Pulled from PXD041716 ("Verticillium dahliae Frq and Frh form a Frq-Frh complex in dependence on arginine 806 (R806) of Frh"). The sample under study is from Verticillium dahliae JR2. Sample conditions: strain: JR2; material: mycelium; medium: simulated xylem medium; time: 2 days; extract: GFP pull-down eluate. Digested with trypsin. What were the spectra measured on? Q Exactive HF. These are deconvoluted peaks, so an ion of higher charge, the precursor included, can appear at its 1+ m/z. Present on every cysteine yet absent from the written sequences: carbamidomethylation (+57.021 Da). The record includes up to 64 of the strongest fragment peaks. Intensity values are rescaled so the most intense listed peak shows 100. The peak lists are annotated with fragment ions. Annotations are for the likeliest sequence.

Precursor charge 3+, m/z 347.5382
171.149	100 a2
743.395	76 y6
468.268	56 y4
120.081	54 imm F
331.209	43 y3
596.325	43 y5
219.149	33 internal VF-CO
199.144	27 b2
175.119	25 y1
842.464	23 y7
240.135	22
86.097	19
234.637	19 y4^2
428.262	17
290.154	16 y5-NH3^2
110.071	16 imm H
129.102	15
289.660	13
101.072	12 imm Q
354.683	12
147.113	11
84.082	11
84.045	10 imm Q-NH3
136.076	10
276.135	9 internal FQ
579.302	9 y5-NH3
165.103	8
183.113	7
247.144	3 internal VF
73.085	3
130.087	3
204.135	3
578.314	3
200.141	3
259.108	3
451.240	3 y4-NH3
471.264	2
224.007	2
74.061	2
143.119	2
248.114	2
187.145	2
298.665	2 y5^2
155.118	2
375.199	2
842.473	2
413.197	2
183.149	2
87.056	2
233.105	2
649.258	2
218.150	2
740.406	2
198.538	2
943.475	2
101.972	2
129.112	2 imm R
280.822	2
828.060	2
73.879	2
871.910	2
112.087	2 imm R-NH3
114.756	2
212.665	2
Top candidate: VVVFQHGVR (confidence 0.99)
Mods: none | Monoisotopic mass: 1039.5927 Da | Explained intensity: 73% | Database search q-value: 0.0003 | Protein: Methylcrotonoyl-CoA carboxylase subunit alpha (BJF96_g6294, A0A2J8FHI3) | Species: Verticillium dahliae | Observed mass: 1039.593 Da